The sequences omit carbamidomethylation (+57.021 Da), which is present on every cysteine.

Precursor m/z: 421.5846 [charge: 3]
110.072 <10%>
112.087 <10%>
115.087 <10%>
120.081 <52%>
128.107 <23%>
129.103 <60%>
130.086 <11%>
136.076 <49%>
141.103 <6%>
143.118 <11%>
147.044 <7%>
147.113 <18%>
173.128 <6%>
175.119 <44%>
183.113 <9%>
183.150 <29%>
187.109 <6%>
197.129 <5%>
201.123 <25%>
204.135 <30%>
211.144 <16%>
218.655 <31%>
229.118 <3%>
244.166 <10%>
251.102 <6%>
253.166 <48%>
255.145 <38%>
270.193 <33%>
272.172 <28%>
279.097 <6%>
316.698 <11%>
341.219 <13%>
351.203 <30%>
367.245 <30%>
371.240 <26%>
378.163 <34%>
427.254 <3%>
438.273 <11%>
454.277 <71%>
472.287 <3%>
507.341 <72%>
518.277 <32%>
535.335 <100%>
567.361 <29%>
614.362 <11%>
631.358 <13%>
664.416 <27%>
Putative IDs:
#1 LRPPAPLM[Oxidation]VPR: 0.99
Monoisotopic mass: 1261.7329 Da; Mass error: -0.7 ppm; Explained intensity: 53%; Backbone bonds with an ion: 8 of 10; Precursor neutral mass: 1261.732 Da; Residues whose order the peaks leave open: L1-R2, P4-A5
Fragment annotation: 175.119 (y1) | 272.172 (y2) | 371.240 (y3) | 518.277 (y4) | 631.358 (y5) | 270.193 (b2) | 367.245 (b3) | 535.335 (b5) | 316.698 (b6^2+) | 255.145 (y2-NH3) | 454.277 (y4-CH4SO) | 567.361 (y5-CH4SO) | 664.416 (y6-CH4SO) | 253.166 (b2-NH3) | 507.341 (a5) | 112.087 (R-NH3 immonium)

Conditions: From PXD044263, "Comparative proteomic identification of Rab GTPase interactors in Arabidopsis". Derived from Arabidopsis thaliana. Digestion: trypsin. The instrument in this experiment was Q Exactive.